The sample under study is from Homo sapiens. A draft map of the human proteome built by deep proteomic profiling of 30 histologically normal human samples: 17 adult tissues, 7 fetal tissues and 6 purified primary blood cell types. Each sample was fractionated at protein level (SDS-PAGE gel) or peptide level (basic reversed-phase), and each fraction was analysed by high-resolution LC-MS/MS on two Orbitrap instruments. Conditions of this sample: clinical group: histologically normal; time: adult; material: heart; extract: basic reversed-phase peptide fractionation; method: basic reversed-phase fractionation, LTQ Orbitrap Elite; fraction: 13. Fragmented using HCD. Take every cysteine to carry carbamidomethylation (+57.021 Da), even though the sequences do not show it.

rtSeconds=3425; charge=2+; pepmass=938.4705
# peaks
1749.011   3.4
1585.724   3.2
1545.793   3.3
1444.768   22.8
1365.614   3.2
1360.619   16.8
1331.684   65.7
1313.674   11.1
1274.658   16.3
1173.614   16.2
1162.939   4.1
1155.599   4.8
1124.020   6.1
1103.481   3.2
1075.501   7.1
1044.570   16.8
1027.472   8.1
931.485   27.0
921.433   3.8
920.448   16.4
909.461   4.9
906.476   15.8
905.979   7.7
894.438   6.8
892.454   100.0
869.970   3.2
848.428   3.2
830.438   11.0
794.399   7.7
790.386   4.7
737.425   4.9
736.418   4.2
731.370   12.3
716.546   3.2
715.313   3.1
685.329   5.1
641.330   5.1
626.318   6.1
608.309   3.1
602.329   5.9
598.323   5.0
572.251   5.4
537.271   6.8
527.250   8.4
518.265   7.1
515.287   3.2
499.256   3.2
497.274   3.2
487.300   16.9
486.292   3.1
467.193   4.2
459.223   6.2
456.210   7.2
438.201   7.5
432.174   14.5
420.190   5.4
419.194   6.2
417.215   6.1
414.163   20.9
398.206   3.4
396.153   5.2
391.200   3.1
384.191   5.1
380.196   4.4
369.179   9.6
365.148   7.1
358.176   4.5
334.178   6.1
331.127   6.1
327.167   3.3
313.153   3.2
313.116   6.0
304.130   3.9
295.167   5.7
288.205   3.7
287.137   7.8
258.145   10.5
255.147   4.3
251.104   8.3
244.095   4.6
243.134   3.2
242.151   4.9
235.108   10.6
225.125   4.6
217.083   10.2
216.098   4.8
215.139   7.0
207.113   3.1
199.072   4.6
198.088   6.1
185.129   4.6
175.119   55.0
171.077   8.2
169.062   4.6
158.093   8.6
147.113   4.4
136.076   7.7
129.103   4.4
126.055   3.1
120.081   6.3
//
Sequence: TDNTLGTEITVEDQLAR, confident
PTMs: none | Formula: C77H130N22O32 | Calculated monoisotopic mass: 1874.9222 Da | Precursor mass error: +2.3 ppm | Source protein: Non-selective voltage-gated ion channel VDAC1 (VDAC1, P21796) | Taxon: Homo sapiens | Precursor neutral mass: 1874.926 Da | Order not fixed by the main ion series: T1-D2, Q14-A16
Explained peaks:
- y12, 1331.684
- y1, 175.119
- y8, 931.485
- y13, 1444.768
- b4-H2O, 414.163
- y4, 487.300
- y9, 1044.570
- y11, 1274.658
- y10, 1173.614
- b4, 432.174
- y6, 731.370
- y12-H2O, 1313.674
- y7, 830.438
- b2, 217.083
- y1-NH3, 158.093
- b5-H2O, 527.250
- int(TL), 215.139
- b3, 331.127
- int(NT-H2O), 198.088
- b3-H2O, 313.116
- y5, 602.329
- int(QL), 242.151
- y10-H2O, 1155.599
- int(NT), 216.098
- int(DQ), 244.095
- int(EI-H2O), 225.125
- b2-H2O, 199.072
- int(LA), 185.129
- int(EI), 243.134